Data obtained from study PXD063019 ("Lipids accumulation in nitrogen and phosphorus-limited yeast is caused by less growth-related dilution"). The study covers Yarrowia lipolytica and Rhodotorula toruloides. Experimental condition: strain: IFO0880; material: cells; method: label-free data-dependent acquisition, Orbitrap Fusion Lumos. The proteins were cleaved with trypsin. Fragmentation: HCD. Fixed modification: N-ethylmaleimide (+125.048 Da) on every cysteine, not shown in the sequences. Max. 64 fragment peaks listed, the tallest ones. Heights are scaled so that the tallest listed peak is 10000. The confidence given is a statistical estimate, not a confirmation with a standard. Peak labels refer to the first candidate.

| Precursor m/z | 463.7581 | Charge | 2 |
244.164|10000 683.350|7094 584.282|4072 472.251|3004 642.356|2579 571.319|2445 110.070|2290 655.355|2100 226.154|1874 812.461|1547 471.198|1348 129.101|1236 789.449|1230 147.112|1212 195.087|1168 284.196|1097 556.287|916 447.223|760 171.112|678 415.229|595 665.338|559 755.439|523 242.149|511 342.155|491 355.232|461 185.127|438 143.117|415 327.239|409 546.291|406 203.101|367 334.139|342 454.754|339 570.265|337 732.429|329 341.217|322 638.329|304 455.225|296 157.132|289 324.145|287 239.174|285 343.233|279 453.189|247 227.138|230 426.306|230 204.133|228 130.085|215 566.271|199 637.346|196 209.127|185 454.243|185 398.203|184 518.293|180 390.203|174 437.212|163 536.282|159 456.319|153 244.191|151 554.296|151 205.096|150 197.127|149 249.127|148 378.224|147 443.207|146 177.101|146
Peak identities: 147.112 -> y1 +K, 244.164 -> y2 +P, 343.233 -> y3 +V, 456.319 -> y4 +L, 732.429 -> y6 +FE, 789.449 -> y7 +G, 195.087 -> b2 +HG, 342.155 -> b3 +F, 471.198 -> b4 +E, 584.282 -> b5 +L, 683.350 -> b6 +V, 129.101 -> y1-H2O, 130.085 -> y1-NH3, 226.154 -> y2-H2O, 227.138 -> y2-NH3, 324.145 -> b3-H2O, 453.189 -> b4-H2O, 566.271 -> b5-H2O, 665.338 -> b6-H2O, 556.287 -> a5, 655.355 -> a6, 454.754 -> prec-H2O(2+), 177.101 -> internal GF-CO, 197.127 -> internal VP, 205.096 -> internal GF, 334.139 -> internal GFE, 390.203 -> internal FEL, 447.223 -> internal GFEL, 110.070 -> immonium H
Ranking:
  HGFELVPK: 99%
Calculated monoisotopic mass: 925.5022 Da; Mass error: -0.5 ppm; Intensity explained: 67%; Cleavages seen: 7 of 7; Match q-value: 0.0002; Measured neutral mass: 925.502 Da; Order taken from the database: none
Apparently also in the isolation window: LGLAVGPNGK [z=2] - 171.112 -> b2, 204.133 -> y2, 284.196 -> b3, 355.232 -> b4, 415.229 -> y4, 472.251 -> y5, 571.319 -> y6, 642.356 -> y7, 755.439 -> y8, 812.461 -> y9